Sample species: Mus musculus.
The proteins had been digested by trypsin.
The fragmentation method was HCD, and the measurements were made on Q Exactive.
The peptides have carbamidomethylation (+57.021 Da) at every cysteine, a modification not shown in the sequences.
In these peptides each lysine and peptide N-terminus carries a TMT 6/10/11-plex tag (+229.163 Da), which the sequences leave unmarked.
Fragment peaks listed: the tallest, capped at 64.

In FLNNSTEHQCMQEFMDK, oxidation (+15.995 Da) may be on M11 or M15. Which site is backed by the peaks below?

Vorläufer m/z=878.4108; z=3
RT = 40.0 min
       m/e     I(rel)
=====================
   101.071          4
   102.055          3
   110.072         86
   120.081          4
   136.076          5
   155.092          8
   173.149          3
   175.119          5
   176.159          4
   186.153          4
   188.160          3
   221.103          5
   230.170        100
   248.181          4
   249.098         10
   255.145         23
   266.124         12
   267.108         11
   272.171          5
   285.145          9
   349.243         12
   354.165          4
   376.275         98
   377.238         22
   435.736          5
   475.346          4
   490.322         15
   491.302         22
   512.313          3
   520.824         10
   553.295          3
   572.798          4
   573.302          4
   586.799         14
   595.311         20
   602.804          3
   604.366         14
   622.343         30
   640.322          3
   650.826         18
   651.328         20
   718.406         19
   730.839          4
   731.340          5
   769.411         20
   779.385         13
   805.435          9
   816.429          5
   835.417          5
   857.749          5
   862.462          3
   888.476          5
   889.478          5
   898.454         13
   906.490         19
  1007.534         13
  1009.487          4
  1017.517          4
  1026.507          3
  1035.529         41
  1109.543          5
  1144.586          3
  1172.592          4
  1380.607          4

Ion evidence (y3+ at 622.343, y4+ at 769.411 and y5+ at 898.454) fits M11, not M15. FLNNSTEHQCM[+15.9949]QEFMDK, with M11 as the site.

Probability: 99%
What each peak is:
y1+: 376.275
y2+: 491.302
y3+: 622.343
y4+: 769.411
y5+: 898.454
y6+: 1026.507
b1+: 377.238
b2+: 490.322
b3+: 604.366
b4+: 718.406
b5+: 805.435
b6+: 906.490
b7+: 1035.529
b8+: 1172.592
b8++: 586.799
b9++: 650.826
b10++: 730.839
y6-NH3+: 1009.487
y7-CH4SO+: 1109.543
b6-H2O+: 888.476
b7-H2O+: 1017.517
a1+: 349.243
a7+: 1007.534
int EH-H2O: 249.098
int HQ: 266.124
int EH: 267.108
Q immonium: 101.071
E immonium: 102.055
H immonium: 110.072
F immonium: 120.081
intact tag: 230.170
b9++ iso1: 651.328
b10++ iso1: 731.340